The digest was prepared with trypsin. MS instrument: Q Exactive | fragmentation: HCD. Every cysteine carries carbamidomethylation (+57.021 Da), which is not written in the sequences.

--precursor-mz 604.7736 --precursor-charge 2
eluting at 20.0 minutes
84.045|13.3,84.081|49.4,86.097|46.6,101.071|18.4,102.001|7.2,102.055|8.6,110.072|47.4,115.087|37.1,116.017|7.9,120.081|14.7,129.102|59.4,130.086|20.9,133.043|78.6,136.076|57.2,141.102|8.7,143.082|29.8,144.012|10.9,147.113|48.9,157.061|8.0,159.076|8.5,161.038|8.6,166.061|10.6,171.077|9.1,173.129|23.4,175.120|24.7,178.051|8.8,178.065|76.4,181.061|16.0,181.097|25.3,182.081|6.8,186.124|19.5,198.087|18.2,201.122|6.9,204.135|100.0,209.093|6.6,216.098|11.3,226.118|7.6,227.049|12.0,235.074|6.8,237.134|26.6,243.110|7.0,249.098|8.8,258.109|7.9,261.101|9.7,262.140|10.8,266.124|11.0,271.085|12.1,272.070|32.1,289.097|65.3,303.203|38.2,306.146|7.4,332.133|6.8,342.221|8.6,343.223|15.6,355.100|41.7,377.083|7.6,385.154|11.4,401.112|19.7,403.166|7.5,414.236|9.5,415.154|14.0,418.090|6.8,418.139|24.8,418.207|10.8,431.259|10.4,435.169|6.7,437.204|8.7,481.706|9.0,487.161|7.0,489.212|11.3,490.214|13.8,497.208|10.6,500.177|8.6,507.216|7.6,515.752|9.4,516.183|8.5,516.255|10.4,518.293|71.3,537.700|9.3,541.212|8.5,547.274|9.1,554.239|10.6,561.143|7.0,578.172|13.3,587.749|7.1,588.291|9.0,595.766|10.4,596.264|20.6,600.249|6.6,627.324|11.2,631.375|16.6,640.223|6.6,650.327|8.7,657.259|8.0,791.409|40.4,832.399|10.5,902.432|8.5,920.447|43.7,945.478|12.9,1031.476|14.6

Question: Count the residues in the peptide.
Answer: 10 residues in total.

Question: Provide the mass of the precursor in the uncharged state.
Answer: From (m/z − 1.00728) × 2 we get 1207.533 Da.

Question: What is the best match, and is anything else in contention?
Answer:
  CQECISQVGK (prob. 99%)

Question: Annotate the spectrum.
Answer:
imm(E-H2O) 84.045
imm(K-NH3) 84.081
imm(L/I) 86.097
imm(Q) 101.071
imm(E) 102.055
y1-H2O 129.102
y1-NH3 130.086
a1 133.043
y1 147.113
int IS-CO 173.129
y2-H2O 186.124
int SQ-H2O 198.087
int IS 201.122
y2 204.135
int SQ 216.098
int QE 258.109
a2 261.101
b2-H2O 271.085
b2-NH3 272.070
b2 289.097
y3 303.203
int ECI-H2O 385.154
b3-NH3 401.112
int ECI 403.166
y4-NH3 414.236
b3 418.139
y4 431.259
int CISQ 489.212
y9-H2O²⁺ 515.752
y9-H2O²⁺ iso1 516.255
y5 518.293
b4-NH3 561.143
b4 578.172
precursor-H2O²⁺ 595.766
precursor-NH3²⁺ 596.264
y6 631.375
y7 791.409
y8-H2O 902.432
y8 920.447
y9-NH3 1031.476

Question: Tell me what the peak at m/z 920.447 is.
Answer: The peak at m/z 920.447 is assigned to y8, which represents the last 8 residues (ECISQVGK), charge 1+.

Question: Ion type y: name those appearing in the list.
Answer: y1, y2, y3, y4, y5, y6, y7 and y8.